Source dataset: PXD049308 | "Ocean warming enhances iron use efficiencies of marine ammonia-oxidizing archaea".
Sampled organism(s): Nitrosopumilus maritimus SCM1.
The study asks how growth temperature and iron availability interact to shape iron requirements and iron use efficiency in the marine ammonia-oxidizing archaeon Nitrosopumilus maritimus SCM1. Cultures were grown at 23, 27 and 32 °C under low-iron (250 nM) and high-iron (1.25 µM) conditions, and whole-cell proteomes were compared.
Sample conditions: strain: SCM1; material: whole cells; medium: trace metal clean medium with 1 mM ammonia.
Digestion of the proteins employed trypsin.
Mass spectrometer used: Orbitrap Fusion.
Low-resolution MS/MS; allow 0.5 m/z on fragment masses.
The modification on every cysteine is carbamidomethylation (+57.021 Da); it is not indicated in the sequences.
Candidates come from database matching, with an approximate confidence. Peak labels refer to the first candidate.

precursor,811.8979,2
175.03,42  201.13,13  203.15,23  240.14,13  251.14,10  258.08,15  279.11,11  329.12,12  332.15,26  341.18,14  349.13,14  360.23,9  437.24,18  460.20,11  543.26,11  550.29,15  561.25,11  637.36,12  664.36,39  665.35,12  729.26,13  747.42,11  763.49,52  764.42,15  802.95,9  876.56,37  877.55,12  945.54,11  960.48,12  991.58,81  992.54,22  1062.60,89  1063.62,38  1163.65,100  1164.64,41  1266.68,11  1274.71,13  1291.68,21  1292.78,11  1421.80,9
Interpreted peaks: y3 +FDR at 437.24, y4 +L at 550.29, y5 +N at 664.36, y6 +V at 763.49, y7 +I at 876.56, y8 +D at 991.58, y9 +A at 1062.60, y10 +T at 1163.65, y11 +Q at 1291.68, b2 +MA at 203.15, b3 +E at 332.15, b4 +Q at 460.20, b5 +T at 561.25, b7 +AD at 747.42, y11-NH3 at 1274.71, y11-H2O^2 at 637.36, b5-H2O at 543.26, b7-H2O at 729.26, a2 or y1 at 175.03, precursor-H2O^2 at 802.95, y5+i at 665.35, y6+i at 764.42, y7+i at 877.55, y8+i at 992.54, y9+i at 1063.62, y10+i at 1164.64, y11+i at 1292.78
Peptide call: MAEQTADIVNLFDR - 0.99
Modified residues: none | Calculated monoisotopic mass: 1621.7770 Da | Error: +2.6 ppm | Intensity explained: 84% | Bonds covered: 10 of 13 | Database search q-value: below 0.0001 | Protein: Chemotaxis protein (Nmar_0445, A9A5E2) | Precursor neutral mass: 1621.781 Da | Stretches of unproven order: M1-A2, F12-R14